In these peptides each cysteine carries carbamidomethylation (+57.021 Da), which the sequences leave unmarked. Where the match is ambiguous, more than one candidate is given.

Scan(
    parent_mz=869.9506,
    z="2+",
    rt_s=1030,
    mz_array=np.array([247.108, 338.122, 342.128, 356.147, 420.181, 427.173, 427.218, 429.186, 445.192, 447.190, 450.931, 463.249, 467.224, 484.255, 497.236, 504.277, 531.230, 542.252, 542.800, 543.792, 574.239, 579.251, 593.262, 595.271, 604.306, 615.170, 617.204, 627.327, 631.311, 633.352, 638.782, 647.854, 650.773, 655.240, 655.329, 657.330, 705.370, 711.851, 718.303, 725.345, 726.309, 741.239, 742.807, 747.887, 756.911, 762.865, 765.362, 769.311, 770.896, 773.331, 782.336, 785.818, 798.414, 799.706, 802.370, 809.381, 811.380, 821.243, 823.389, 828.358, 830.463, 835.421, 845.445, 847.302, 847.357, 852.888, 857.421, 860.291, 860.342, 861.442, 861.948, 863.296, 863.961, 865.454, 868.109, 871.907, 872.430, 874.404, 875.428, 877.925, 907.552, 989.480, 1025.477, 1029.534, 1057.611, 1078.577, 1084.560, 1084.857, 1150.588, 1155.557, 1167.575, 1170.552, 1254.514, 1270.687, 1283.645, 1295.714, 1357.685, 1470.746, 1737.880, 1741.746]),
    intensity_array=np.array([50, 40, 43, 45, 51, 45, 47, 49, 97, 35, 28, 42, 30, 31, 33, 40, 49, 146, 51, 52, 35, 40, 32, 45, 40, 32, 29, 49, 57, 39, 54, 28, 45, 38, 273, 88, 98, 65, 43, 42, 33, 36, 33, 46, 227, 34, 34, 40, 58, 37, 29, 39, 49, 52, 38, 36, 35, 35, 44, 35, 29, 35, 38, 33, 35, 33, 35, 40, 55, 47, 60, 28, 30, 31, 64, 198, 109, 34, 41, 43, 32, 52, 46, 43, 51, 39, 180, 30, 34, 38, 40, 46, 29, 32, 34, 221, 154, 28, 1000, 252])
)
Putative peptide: SLEDPIPAAGNAVTVER
Probability: 65%
What each peak is:
- y4, 504.277
- y8, 845.445
- y11, 1084.560
- y13^2+, 647.854
- y14^2+, 705.370
- b4, 445.192
- b5, 542.252
- b6, 655.329
- precursor-NH3^2+, 861.442
- precursor-NH3^2+ isotope, 861.948

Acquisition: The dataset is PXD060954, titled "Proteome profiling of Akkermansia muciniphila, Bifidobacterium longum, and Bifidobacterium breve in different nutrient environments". Taxonomy: Akkermansia muciniphila ATCC BAA-835. Sample conditions: strain: ATCC BAA-835; treatment: monoculture; medium: BHI base medium; material: cell pellet; time: 24 h. Digestion protease: trypsin. Tandem mass spectra were obtained on timsTOF Pro.